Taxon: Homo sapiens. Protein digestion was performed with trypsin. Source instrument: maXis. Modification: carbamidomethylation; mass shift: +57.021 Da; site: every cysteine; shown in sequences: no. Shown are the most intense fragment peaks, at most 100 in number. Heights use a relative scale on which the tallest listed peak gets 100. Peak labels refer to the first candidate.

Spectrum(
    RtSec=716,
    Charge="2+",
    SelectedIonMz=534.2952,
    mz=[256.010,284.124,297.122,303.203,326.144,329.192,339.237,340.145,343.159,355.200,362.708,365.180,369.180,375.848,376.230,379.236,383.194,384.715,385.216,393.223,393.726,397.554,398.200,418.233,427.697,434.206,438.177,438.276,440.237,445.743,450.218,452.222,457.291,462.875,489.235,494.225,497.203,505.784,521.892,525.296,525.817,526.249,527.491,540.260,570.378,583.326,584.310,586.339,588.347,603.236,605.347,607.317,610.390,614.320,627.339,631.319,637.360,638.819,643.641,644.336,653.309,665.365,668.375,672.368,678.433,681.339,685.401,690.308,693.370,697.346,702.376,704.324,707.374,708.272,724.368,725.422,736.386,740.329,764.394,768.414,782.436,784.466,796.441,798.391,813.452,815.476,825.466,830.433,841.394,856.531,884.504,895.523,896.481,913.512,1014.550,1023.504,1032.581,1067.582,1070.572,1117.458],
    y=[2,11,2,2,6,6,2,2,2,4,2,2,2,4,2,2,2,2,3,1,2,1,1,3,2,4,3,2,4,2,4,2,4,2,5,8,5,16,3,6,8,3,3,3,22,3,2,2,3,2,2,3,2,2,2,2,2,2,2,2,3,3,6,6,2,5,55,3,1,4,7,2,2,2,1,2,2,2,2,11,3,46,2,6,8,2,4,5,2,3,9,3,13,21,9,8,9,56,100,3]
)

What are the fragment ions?
y3 +GPR at 329.192 | y4 +K at 457.291 | y5 +L at 570.378 | y6 +D at 685.401 | y7 +V at 784.466 | y8 +E at 913.512 | y9 2+ +P at 505.784 | b3 +GPE at 284.124 | b4 +V at 383.194 | y6-NH3 at 668.375 | y8-NH3 at 896.481 | b4-H2O at 365.180 | a4 at 355.200 | p-H2O 2+ at 525.296 | p at 1067.582

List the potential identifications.
1. GPEVDLKGPR, 99%

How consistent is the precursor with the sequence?
Calculation gives m/z 534.2958, hence an error of -1.2 ppm.

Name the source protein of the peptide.
Neuroblast differentiation-associated protein AHNAK (AHNAK, Q09666), residues 4880 to 4889.

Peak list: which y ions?
y3, y4, y5, y6, y7, y8 and y9.

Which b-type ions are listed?
b3 and b4.